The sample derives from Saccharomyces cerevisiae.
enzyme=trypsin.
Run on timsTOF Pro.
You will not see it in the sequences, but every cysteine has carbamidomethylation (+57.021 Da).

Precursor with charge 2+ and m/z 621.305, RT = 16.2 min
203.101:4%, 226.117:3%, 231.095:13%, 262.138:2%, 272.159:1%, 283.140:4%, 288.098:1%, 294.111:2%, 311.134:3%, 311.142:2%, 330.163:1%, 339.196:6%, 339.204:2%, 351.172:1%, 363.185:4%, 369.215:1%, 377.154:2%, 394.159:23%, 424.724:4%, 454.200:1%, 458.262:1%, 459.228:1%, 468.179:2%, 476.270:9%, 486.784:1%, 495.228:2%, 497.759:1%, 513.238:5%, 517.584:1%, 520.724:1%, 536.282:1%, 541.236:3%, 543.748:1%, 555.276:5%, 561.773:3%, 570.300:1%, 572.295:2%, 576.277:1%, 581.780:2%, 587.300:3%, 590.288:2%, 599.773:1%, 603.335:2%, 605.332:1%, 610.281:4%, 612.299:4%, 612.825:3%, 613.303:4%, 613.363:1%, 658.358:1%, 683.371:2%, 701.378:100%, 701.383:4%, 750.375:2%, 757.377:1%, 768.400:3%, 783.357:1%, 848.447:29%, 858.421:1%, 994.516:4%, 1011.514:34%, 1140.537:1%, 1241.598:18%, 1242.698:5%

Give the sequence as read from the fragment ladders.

Charge 2+ and m/z 621.305 put the neutral mass of the precursor at 1240.595 Da.

y ions, from the C-terminus, starting at water plus a proton (19.018):
y2 262.138: +243.120 = a mass that would fit D + K, or G + W, or R + S
y3 363.185: +101.047 = T
y4 476.270: +113.085 = L/I
y6 701.383: +225.113 = a mass that would fit P + Q
y7 848.447: +147.064 = F
y8 1011.514: +163.067 = Y
y9 1140.537: +129.023 = E
Gap from the last y ion to MH+: 101.07 = T

The b ladder begins at 1.007 (a proton) and is read from the N-terminus:
b2 231.095: +230.088 = a mass that would fit E + T
b3 394.159: +163.064 = Y
b4 541.236: +147.077 = F

These steps get as far as TEYF<gap 225.113>LT<gap 243.120>, leaving the gaps open. L = Leu or Ile.

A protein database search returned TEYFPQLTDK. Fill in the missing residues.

- PQ: calculated 225.111, observed 225.113
- DK: calculated 243.122, observed 243.120
The peptide's calculated mass is 1240.598 Da.

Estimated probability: 99%
Annotated peaks: 262.14 y2, 363.19 y3, 476.27 y4, 701.38 y6, 848.45 y7, 424.72 y7^2, 1011.51 y8, 1140.54 y9, 231.10 b2, 394.16 b3, 541.24 b4, 458.26 y4-H2O, 587.30 y5-NH3, 683.37 y6-H2O, 561.77 y9-H2O^2, 203.10 a2, 612.30 p-H2O^2, 1241.60 p, 330.16 int LTD, 339.20 int PQL, 555.28 int PQLTD